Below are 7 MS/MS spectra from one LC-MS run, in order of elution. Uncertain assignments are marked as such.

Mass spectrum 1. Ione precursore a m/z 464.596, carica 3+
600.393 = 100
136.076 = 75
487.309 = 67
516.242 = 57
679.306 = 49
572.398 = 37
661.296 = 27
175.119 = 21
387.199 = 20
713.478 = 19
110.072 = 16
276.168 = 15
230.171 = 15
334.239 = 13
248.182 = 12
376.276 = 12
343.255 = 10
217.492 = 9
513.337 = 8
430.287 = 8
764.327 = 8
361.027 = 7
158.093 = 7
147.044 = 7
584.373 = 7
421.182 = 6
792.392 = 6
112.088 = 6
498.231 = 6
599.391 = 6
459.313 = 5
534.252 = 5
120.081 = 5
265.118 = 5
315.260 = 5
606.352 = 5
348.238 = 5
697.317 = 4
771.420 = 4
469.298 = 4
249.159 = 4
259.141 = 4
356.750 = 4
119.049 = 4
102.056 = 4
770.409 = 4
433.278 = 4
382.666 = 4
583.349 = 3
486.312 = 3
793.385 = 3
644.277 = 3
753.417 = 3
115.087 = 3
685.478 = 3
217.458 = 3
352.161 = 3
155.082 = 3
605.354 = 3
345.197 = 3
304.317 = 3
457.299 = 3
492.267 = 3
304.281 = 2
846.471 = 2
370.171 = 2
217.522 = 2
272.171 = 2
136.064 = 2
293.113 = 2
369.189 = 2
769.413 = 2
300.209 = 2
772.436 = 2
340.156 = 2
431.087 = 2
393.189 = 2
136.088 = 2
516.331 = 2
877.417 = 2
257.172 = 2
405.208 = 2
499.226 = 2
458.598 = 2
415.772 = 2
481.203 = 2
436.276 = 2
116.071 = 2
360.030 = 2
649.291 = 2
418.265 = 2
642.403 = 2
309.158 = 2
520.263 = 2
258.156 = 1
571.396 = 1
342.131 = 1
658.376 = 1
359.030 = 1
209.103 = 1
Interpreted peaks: nothing assigned
Sequence: no reliable match
Measured neutral mass: 1390.766 Da

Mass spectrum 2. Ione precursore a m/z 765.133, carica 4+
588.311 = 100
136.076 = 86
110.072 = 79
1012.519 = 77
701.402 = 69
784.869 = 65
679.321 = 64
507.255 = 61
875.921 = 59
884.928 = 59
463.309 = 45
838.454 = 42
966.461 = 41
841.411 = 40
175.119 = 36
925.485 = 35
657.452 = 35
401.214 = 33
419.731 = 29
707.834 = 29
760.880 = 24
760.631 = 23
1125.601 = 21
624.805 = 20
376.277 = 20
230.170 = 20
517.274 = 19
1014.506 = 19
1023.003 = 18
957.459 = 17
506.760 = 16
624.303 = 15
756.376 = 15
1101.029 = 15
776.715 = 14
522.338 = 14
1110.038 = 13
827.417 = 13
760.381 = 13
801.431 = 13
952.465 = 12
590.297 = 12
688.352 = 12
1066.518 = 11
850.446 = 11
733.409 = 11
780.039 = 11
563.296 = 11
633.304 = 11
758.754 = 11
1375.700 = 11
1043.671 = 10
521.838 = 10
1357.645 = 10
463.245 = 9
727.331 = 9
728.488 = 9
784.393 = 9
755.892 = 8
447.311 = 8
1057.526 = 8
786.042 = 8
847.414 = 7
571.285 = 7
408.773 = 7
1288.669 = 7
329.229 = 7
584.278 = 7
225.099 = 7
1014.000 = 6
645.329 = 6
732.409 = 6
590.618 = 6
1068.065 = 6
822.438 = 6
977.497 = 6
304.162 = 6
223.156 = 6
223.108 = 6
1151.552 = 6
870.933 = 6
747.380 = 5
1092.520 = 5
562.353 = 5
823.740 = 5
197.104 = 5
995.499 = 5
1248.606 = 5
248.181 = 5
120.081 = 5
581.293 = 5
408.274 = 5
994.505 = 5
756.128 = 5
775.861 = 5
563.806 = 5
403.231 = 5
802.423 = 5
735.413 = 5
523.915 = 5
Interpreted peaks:
m/z 175.119: y1
m/z 304.162: y2
m/z 403.231: y3
m/z 517.274: y4
m/z 588.311: y5
m/z 701.402: y6
m/z 838.454: y7
m/z 419.731: y7^2+
m/z 925.485: y8
m/z 463.245: y8^2+
m/z 1012.519: y9
m/z 506.760: y9^2+
m/z 1125.601: y10
m/z 1288.669: y11
m/z 1375.700: y12
m/z 688.352: y12^2+
m/z 850.446: y16^2+
m/z 401.214: b4^2+
m/z 507.255: b6^2+
m/z 571.285: b7^2+
m/z 1357.645: b9
m/z 679.321: b9^2+
m/z 707.834: b10^2+
m/z 784.869: b12^2+
m/z 841.411: b13^2+
m/z 884.928: b14^2+
m/z 966.461: b15^2+
m/z 1023.003: b16^2+
m/z 1066.518: b17^2+
m/z 1110.038: b18^2+
m/z 786.042: b19^3+
m/z 823.740: b20^3+
m/z 847.414: b21^3+
m/z 994.505: y9-H2O
m/z 784.393: b4-NH3
m/z 995.499: b6-H2O
m/z 775.861: b12-H2O^2+
m/z 875.921: b14-H2O^2+
m/z 957.459: b15-H2O^2+
m/z 1014.000: b16-H2O^2+
m/z 1101.029: b18-H2O^2+
m/z 760.381: p-H2O^4+
m/z 760.631: p-NH3^4+
m/z 197.104: int SH-CO
m/z 225.099: int SH
m/z 110.072: imm(H)
m/z 136.076: imm(Y)
m/z 230.170: whole tag
m/z 760.880: p-NH3^4+ 13C
m/z 1014.506: b16-H2O^2+ 13C
Sequence: (tmt)-NWRDPDQTDGPGLSYLSSHIANVER via the M+1 peak
Chance of being right: 0.99
Share of listed intensity explained: 74%; Measured neutral mass: 3056.503 Da (M+1 peak)

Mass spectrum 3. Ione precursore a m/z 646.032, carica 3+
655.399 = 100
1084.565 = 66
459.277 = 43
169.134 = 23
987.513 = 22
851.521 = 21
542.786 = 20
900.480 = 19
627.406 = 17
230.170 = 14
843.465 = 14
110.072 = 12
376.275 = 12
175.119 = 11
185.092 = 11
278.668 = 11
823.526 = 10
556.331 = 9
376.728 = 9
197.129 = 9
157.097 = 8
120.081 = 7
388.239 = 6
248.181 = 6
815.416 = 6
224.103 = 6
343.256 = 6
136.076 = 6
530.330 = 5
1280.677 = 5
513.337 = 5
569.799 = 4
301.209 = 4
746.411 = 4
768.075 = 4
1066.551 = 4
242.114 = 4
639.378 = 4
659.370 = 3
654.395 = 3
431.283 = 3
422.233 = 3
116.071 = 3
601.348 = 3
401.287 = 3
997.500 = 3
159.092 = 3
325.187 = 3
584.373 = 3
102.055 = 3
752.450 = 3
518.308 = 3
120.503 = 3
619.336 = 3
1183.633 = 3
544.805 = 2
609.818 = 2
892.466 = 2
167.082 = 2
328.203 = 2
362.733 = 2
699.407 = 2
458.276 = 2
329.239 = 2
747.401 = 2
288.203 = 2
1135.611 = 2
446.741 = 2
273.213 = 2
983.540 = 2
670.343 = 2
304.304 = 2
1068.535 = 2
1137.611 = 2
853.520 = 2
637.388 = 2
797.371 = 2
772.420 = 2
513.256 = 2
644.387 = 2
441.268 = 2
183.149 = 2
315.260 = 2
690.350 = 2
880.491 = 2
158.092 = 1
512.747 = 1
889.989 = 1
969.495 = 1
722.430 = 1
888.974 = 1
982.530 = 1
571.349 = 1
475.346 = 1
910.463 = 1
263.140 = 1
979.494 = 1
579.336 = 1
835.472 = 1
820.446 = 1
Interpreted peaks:
m/z 175.119: y1
m/z 288.203: y2
m/z 401.287: y3
m/z 530.330: y4
m/z 659.370: y5
m/z 746.411: y6
m/z 843.465: y7
m/z 422.233: y7^2+
m/z 900.480: y8
m/z 987.513: y9
m/z 1084.565: y10
m/z 542.786: y10^2+
m/z 1183.633: y11
m/z 1280.677: y12
m/z 301.209: b1
m/z 388.239: b2
m/z 459.277: b3
m/z 556.331: b4
m/z 655.399: b5
m/z 752.450: b6
m/z 851.521: b7
m/z 158.092: y1-NH3
m/z 969.495: y9-H2O
m/z 1066.551: y10-H2O
m/z 441.268: b3-H2O
m/z 637.388: b5-H2O
m/z 273.213: a1
m/z 431.283: a3
m/z 627.406: a5
m/z 823.526: a7
m/z 157.097: int PS-CO
m/z 167.082: int PS-H2O
m/z 169.134: int PV-CO
m/z 185.092: int PS
m/z 197.129: int PV
m/z 224.103: int PSG-H2O
m/z 242.114: int PSG
m/z 102.055: imm(E)
m/z 230.170: whole tag
Sequence: (tmt)-ASAPVPVPSGPSEELLR via the M+1 peak
Chance of being right: 0.99
Share of listed intensity explained: 72%; Measured neutral mass: 1935.074 Da (M+1 peak)

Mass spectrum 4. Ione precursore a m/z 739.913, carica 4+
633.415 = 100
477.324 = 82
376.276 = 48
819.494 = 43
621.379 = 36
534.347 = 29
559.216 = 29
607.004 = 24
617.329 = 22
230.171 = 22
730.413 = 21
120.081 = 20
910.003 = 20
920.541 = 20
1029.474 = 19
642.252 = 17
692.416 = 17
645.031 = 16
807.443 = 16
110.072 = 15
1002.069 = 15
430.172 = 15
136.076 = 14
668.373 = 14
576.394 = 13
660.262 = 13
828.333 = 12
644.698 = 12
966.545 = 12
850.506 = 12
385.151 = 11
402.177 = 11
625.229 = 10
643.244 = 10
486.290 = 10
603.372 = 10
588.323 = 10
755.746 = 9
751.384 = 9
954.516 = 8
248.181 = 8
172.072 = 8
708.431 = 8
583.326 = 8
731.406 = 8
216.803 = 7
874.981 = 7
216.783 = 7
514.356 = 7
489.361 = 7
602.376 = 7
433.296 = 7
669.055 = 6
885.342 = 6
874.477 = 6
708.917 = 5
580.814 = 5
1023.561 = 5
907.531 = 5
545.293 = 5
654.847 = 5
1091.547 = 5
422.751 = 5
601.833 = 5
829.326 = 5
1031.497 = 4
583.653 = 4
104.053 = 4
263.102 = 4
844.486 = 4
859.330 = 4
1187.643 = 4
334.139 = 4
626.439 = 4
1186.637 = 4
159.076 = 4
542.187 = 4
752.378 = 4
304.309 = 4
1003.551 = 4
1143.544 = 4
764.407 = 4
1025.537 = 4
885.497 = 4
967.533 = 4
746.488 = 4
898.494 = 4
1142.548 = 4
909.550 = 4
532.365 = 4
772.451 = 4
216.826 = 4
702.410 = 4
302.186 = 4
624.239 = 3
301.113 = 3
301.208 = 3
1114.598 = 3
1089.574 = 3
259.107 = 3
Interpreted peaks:
m/z 376.276: y1
m/z 489.361: y2
m/z 844.486: y5
m/z 422.751: y5^2+
m/z 545.293: y8^2+
m/z 1186.637: y9
m/z 772.451: y10^2+
m/z 850.506: y12^2+
m/z 588.323: b3
m/z 751.384: b4
m/z 1029.474: b6
m/z 1142.548: b7
m/z 730.413: y4-NH3
m/z 1003.551: b14-H2O^2+
m/z 136.076: imm(Y)
m/z 230.171: whole tag
m/z 1143.544: b7 13C
m/z 1187.643: y9 13C
Sequence: (tmt)-ETQYYDILGVK(tmt)PSASPEEIK(tmt) via the M+2 peak
Chance of being right: 0.80
Measured neutral mass: 2955.623 Da (M+2 peak)

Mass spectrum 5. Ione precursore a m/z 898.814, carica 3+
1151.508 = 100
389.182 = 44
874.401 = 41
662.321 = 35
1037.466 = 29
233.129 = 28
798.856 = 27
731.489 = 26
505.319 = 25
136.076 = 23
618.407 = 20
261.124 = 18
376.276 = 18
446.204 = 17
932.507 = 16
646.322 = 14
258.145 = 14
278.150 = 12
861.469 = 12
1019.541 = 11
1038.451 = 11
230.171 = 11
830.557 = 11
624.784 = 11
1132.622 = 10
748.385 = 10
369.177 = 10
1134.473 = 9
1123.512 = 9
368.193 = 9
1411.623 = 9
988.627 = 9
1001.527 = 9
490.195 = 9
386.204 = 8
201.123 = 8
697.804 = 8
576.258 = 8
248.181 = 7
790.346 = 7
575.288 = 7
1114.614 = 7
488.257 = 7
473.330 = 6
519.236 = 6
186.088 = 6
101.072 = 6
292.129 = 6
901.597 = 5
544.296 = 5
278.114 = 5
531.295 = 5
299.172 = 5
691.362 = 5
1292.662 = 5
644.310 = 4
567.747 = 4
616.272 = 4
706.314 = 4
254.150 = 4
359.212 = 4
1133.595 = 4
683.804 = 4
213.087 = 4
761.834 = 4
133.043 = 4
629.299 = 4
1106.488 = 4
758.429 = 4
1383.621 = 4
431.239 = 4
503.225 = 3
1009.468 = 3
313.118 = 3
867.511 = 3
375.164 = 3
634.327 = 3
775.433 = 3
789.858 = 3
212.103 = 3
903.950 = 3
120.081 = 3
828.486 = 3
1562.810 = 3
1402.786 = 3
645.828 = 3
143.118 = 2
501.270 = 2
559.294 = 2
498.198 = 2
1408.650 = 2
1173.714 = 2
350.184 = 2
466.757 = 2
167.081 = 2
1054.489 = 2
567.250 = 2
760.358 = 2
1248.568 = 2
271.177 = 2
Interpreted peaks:
m/z 376.276: y1
m/z 505.319: y2
m/z 618.407: y3
m/z 731.489: y4
m/z 830.557: y5
m/z 901.597: y6
m/z 988.627: y7
m/z 1173.714: y10
m/z 1402.786: y13
m/z 1562.810: y14
m/z 544.296: b3
m/z 691.362: b4
m/z 748.385: b5
m/z 861.469: b6
m/z 932.507: b7
m/z 1019.541: b8
m/z 1132.622: b9
m/z 1292.662: b10
m/z 1001.527: b8-H2O
m/z 1114.614: b9-H2O
m/z 186.088: int GGA
m/z 258.145: int SAV
m/z 101.072: imm(Q)
m/z 120.081: imm(F)
m/z 133.043: imm(C(cam))
m/z 230.171: whole tag
Sequence: (tmt)-QGEFGLASIC(cam)N(deam)GGGGASAVLIEK(tmt)
Chance of being right: 0.90
Share of listed intensity explained: 27%; From protein: Acetyl-CoA acetyltransferase, mitochondrial (Acat1, P17764); Position in protein: 401-423; Organism: Rattus norvegicus; Measured neutral mass: 2693.420 Da

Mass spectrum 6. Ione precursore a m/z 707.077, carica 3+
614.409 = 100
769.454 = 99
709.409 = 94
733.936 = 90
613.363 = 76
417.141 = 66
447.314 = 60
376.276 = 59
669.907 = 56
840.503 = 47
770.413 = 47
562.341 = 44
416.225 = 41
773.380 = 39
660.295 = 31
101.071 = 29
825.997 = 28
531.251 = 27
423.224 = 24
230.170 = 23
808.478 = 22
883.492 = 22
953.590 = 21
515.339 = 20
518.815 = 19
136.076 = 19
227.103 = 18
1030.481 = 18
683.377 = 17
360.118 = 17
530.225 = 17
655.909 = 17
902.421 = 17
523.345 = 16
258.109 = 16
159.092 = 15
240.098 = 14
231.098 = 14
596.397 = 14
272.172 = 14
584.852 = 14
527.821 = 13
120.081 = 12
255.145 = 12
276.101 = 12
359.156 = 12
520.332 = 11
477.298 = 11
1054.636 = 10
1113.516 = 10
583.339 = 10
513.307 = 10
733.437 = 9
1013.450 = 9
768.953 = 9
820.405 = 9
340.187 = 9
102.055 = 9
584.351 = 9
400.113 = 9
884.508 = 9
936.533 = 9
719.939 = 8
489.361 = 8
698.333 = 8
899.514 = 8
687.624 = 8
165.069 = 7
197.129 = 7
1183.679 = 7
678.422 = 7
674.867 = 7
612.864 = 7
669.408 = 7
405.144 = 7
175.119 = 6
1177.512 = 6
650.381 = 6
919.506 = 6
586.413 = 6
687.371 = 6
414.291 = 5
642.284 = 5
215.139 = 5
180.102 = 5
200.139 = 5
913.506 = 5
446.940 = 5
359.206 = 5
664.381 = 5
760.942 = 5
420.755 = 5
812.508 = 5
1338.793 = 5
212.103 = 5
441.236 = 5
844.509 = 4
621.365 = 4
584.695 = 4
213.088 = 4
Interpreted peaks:
m/z 376.276: y1
m/z 447.314: y2
m/z 562.341: y3
m/z 709.409: y4
m/z 808.478: y5
m/z 936.533: y6
m/z 414.291: b2
m/z 515.339: b3
m/z 614.409: b4
m/z 840.503: b6
m/z 953.590: b7
m/z 1054.636: b8
m/z 1183.679: b9
m/z 919.506: y6-NH3
m/z 596.397: b4-H2O
m/z 586.413: a4
m/z 812.508: a6
m/z 340.187: int PEL
m/z 359.156: int TQ(deam)Q
m/z 441.236: int PELT
m/z 698.333: int PELTQ(deam)Q
m/z 101.071: imm(Q)
m/z 102.055: imm(E)
m/z 120.081: imm(F)
m/z 230.170: whole tag
Sequence: (tmt)-ALTVPELTQ(deam)QVFDAK(tmt)
Chance of being right: 0.90
Runners-up: (tmt)-ALTVPELTQQVFDAK(tmt) via the M+1 peak 0.10
Share of listed intensity explained: 34%; From protein: Tubulin beta-5 chain (Tubb5, P69897); Position in protein: 283-297; Organism: Rattus norvegicus; Measured neutral mass: 2118.209 Da

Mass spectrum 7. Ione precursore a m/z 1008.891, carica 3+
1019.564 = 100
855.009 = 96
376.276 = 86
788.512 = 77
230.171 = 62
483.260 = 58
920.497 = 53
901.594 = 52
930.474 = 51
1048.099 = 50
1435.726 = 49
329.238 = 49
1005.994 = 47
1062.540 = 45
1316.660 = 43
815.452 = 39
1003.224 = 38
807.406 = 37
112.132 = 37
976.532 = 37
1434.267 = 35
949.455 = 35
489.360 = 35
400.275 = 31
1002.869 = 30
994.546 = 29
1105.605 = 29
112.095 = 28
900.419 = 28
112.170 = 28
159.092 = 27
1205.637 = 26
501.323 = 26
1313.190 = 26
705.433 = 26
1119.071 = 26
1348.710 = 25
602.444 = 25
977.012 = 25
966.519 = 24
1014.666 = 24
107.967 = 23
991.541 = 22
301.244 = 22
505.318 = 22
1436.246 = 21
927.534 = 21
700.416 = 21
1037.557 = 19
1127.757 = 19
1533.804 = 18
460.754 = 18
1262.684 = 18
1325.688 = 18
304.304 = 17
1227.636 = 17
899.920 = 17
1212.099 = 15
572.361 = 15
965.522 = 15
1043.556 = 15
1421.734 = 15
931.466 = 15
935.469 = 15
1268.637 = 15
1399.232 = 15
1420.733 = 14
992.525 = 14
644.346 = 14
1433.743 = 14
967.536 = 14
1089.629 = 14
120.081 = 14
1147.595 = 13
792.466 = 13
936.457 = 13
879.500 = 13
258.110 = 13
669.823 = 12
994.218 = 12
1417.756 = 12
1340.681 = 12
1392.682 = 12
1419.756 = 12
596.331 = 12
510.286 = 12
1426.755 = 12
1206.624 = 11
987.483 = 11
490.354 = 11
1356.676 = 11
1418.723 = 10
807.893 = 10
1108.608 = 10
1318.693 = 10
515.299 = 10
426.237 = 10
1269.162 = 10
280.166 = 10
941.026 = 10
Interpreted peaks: nothing assigned
Sequence: no reliable match
Measured neutral mass: 3023.651 Da

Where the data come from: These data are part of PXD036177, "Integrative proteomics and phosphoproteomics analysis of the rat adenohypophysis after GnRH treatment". The biological source of the sample is Rattus norvegicus. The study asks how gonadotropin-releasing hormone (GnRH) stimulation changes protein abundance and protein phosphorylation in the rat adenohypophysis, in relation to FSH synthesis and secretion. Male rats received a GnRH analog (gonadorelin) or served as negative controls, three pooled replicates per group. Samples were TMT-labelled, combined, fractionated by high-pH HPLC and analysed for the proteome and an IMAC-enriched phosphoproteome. Sample conditions: material: adenohypophysis; multiplexed conditions: negative control and GnRH (gonadorelin) treated. For digestion, trypsin was used. Recorded with HCD fragmentation (instrument: Q Exactive HF).